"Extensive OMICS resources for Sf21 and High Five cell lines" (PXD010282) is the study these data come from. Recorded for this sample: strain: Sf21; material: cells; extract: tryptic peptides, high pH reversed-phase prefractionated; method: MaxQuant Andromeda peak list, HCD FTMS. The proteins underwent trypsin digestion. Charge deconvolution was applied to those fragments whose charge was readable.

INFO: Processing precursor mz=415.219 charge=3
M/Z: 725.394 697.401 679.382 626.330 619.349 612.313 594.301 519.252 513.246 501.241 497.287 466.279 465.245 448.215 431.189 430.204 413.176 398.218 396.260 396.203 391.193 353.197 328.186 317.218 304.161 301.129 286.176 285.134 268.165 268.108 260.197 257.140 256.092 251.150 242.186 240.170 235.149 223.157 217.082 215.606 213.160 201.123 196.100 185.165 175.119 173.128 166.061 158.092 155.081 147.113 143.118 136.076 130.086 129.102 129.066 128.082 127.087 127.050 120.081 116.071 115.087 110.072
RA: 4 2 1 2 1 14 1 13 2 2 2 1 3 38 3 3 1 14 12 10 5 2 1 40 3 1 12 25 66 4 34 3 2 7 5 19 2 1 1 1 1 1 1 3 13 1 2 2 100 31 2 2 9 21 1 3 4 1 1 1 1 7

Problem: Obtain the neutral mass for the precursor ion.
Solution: Result 1242.635 Da; calc: (m/z − 1.00728) × 3.

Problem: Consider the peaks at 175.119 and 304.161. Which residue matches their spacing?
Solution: The observed gap, 129.042, agrees with the residue mass of glutamate (E), 129.043.

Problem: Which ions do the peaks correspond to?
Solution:
| m/z | ion |
|---|---|
| 175.12 | y1 +R |
| 304.16 | y2 +E |
| 391.19 | y3 +S |
| 196.10 | y3^2 |
| 448.22 | y4 +G |
| 519.25 | y5 +A |
| 285.13 | b2 +FH |
| 398.22 | b3 +L |
| 497.29 | b4 +V |
| 612.31 | b5 +D |
| 725.39 | b6 +L |
| 158.09 | y1-NH3 |
| 430.20 | y4-H2O |
| 431.19 | y4-NH3 |
| 215.61 | y4-H2O^2 |
| 501.24 | y5-H2O |
| 594.30 | b5-H2O |
| 257.14 | a2 |
| 697.40 | a6 |
| 328.19 | int LVD |
| 465.25 | int HLVD |
| 110.07 | imm(H) |
| 120.08 | imm(F) |

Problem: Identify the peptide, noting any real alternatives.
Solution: {"FHLVDLAGSER": "secure, 99%"}

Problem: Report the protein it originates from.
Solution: SFRICE_011331 (SFRICE_011331, A0A2H1WQ29, Spodoptera frugiperda), residues 240 to 250; it is shared, with other genes numbering 2.

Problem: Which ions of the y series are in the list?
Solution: y1, y2, y3, y4 and y5.

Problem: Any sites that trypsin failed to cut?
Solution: No, none.

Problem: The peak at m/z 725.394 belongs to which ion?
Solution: m/z 725.394 is identified as b6, representing the first 6 residues (FHLVDL), charge 1+.